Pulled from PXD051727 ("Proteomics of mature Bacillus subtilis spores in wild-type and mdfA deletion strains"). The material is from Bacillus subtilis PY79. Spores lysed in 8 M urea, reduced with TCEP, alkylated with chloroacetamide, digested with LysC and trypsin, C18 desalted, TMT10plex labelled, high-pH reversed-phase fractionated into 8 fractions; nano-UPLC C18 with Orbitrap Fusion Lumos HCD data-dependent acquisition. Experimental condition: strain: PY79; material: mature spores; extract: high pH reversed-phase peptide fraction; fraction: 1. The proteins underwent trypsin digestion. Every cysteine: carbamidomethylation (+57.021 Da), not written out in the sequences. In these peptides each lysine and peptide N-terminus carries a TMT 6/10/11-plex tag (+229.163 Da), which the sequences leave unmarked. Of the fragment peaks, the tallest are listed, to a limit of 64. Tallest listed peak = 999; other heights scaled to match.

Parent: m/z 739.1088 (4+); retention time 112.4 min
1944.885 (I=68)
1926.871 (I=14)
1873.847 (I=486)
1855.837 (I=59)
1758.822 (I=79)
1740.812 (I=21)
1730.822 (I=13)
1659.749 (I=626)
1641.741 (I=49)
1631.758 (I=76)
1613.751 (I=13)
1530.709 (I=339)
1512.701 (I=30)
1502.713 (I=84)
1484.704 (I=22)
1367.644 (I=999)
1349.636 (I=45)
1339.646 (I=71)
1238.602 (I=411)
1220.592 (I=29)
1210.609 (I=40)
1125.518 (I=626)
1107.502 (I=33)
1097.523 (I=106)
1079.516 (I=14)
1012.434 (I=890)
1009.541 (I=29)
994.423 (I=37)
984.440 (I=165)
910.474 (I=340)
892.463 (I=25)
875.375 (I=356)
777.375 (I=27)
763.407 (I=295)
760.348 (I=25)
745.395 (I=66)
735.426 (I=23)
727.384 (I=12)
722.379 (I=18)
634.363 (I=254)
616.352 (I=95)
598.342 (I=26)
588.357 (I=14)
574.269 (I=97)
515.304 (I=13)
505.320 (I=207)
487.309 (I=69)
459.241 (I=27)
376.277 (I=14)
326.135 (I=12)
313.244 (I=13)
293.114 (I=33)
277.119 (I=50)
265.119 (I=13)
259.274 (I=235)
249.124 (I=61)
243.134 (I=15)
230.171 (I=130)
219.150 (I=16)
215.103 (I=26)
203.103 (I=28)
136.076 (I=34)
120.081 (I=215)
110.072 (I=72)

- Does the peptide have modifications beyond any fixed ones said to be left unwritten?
  No modifications to list.

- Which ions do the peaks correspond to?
  Imm-H 110.07
Imm-F 120.08
Imm-Y 136.08
internal-VD 215.10
tag ion 230.17
internal-LE 243.13
internal-FE-CO 249.12
internal-EY-CO 265.12
internal-FE 277.12
internal-EY 293.11
b(2) 459.24
y(2)-H2O 487.31
y(2) 505.32
b(3) 574.27
y(3)-H2O 616.35
y(3) 634.36
y(4)-H2O 745.40
b(4) 760.35
y(4) 763.41
b(5) 875.38
y(5)-H2O 892.46
y(5) 910.47
a(6) 984.44
b(6)-H2O 994.42
y(6) 1009.54
b(6) 1012.43
a(7) 1097.52
b(7)-H2O 1107.50
b(7) 1125.52
a(8) 1210.61
b(8)-H2O 1220.59
b(8) 1238.60
a(9) 1339.65
b(9)-H2O 1349.64
b(9) 1367.64
a(10) 1502.71
b(10)-H2O 1512.70
b(10) 1530.71
a(11) 1631.76
b(11)-H2O 1641.74
b(11) 1659.75
a(12) 1730.82
b(12)-H2O 1740.81
b(12) 1758.82
b(13)-H2O 1855.84
b(13) 1873.85
b(14)-H2O 1926.87
b(14) 1944.89

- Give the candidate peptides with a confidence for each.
  NDDWDHLLEYEVDAVFEEKE 99%

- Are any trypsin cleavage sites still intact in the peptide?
  1 skipped, after K19.

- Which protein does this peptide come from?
  Septum site-determining protein DivIVA (divIVA, P71021), residues 145 to 164.

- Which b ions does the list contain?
  b2, b3, b4, b5, b6, b7, b8, b9, b10, b11, b12, b13 and b14.

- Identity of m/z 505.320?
  The signal at m/z 505.320 is annotated y(2): the last 2 residues (KE), charge 1+.